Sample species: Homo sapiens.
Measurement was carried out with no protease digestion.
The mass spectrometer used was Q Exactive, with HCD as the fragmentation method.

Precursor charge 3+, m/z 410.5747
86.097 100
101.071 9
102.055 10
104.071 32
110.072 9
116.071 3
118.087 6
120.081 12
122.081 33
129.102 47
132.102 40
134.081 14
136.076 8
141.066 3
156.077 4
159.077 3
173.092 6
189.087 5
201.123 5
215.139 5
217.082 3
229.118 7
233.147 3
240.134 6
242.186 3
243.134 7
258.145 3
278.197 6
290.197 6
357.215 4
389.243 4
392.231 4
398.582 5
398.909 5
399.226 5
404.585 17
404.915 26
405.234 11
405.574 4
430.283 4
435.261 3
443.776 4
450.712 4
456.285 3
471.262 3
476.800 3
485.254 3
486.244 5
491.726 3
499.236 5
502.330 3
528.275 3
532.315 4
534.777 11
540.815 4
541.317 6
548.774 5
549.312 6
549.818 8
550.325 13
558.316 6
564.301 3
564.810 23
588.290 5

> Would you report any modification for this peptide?
Modifications to report: none.

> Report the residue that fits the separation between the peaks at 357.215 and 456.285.
They sit 99.070 apart, and that matches valine (V) (residue mass 99.068).

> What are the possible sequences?
KEVVEKGVQTL
ID confidence: 0.99

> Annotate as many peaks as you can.
imm L/I	86.097
y1	132.102
imm E	102.055
imm Q	101.071
b10++	549.818
b2-H2O	240.134
y2-H2O	215.139
b10-H2O++	540.815
b3	357.215
b2	258.145
y2	233.147
b8++	435.261
b4	456.285

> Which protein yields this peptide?
Mth938 domain-containing protein (AAMDC, Q9H7C9), residues 55 to 65.

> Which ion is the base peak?
Ion imm L/I is the peak at m/z 86.097: the immonium ion of leucine or isoleucine.

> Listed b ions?
b2, b3, b4, b8 and b10.